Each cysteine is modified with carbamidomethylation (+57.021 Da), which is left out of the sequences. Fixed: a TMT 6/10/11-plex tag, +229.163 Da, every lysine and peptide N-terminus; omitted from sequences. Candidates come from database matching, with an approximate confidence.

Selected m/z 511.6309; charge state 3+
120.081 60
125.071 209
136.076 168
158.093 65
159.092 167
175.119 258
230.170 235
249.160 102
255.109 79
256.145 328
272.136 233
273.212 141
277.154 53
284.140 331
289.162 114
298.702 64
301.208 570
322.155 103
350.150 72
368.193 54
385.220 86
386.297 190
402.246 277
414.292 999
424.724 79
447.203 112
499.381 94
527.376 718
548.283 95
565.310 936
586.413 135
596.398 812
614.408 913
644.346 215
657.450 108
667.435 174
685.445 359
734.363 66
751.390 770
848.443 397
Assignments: y1 at 175.12 | y2 at 289.16 | y3 at 402.25 | y4 at 565.31 | y5 at 751.39 | y6 at 848.44 | y6^2 at 424.72 | b1 at 301.21 | b2 at 414.29 | b3 at 527.38 | b4 at 614.41 | b5 at 685.45 | y1-NH3 at 158.09 | y2-NH3 at 272.14 | y3-NH3 at 385.22 | y4-NH3 at 548.28 | y5-NH3 at 734.36 | b4-H2O at 596.40 | b5-H2O at 667.44 | a1 at 273.21 | a2 at 386.30 | a3 at 499.38 | a4 at 586.41 | a5 at 657.45 | int YL-CO at 249.16 | int PW-CO at 256.15 | int YL at 277.15 | int PW at 284.14 | int WY-CO at 322.16 | int WY at 350.15 | int PWY at 447.20 | imm(Y) at 136.08 | imm(W) at 159.09 | cleaved tag at 230.17
Candidate: ALLSAPWYLNR (prob. 99%)
Modifications: only the fixed ones
Error: -0.3 ppm
Share of listed intensity explained: 94%
Cleavages seen: 10 of 10
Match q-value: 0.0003
Protein match: Beta-hexosaminidase subunit alpha (HEXA, P06865)
Residues: 414-424

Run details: Biological source: Homo sapiens. The sample: material: lung tissue; clinical group: never-smoker lung adenocarcinoma without EGFR or ALK alteration; extract: tryptic peptides, high-pH reversed-phase fraction, global proteome; fraction: 8. The digestion used trypsin. Spectra from Q Exactive, fragmentation method HCD.